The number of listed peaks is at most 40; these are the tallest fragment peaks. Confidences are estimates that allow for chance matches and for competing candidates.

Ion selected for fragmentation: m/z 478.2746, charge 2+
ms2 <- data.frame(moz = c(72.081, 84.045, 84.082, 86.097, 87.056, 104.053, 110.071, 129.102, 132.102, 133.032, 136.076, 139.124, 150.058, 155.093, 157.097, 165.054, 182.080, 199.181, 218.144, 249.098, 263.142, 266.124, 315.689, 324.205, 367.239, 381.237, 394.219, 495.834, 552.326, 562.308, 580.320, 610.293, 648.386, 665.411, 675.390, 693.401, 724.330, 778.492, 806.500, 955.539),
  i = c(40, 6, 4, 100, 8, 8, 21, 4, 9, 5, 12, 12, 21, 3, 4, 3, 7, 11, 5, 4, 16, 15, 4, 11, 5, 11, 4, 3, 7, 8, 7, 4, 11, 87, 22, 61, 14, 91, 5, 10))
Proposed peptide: HQKSVLIM
Estimated confidence: 99%
PTMs: none; Calculated monoisotopic mass: 954.5321 Da; Error: +2.7 ppm; Cleavages seen: 5 of 7; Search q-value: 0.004; Measured neutral mass: 954.535 Da; Order not fixed by the main ion series: H1-Q2, S4-V5
Peak assignments: 72.081 -> Imm-V | 84.045 -> Imm-Q-NH3 | 84.082 -> Imm-K-NH3 | 86.097 -> Imm-L/I | 104.053 -> Imm-M | 110.071 -> Imm-H | 150.058 -> y1 | 249.098 -> b2-NH3 | 263.142 -> y2 | 266.124 -> b2 | 394.219 -> b3 | 552.326 -> a5 | 562.308 -> b5-H2O | 580.320 -> b5 | 665.411 -> a6 | 675.390 -> b6-H2O | 693.401 -> b6 | 955.539 -> parent

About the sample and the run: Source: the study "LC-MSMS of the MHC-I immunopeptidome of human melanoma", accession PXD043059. This one is from Homo sapiens. The sample: extract: MHC class I immunoprecipitated peptides. Digestion: none; peptides measured without protease treatment. MS used: orbitrap.